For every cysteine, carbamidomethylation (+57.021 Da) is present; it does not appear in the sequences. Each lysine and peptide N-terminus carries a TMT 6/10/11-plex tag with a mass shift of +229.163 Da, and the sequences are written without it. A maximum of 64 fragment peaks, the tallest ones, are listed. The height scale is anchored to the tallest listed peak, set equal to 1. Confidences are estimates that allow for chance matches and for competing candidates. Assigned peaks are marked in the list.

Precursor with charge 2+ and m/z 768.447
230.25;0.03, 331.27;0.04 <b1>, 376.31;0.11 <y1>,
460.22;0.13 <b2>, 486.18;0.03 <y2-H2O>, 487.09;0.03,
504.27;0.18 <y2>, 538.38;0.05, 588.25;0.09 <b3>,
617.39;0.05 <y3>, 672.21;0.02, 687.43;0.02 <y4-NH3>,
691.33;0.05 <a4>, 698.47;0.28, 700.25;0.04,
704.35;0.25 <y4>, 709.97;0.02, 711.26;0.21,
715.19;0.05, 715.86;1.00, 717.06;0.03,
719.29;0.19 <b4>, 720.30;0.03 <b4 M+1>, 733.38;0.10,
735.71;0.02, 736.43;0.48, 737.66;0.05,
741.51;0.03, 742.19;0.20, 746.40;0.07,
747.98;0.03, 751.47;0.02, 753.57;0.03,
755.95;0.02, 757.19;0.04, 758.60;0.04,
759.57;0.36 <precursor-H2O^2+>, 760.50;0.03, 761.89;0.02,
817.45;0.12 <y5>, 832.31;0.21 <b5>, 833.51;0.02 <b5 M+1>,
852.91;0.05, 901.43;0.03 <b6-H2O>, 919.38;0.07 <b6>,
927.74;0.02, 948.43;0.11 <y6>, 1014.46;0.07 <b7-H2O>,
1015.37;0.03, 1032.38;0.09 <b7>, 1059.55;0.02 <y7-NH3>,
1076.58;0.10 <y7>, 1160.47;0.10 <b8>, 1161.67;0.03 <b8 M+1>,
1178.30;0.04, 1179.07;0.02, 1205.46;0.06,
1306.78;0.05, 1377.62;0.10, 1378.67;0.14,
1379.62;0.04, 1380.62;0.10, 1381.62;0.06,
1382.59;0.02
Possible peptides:
1) TEQMISIQK - confident
PTMs: only the fixed ones
Formula: C61[13C]8H120N14[15N]2O20S
Intensity explained: 41%
Bond coverage: 8 of 8
From protein: Ephexin-1 (Ngef, Q8CHT1)
Species: Mus musculus

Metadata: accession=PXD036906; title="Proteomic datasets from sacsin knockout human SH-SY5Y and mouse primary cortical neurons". The sample under study is from Mus musculus. Proteins were digested with trypsin. The data were collected using CID fragmentation. Fragment masses are of low resolution, good to about 0.5 m/z.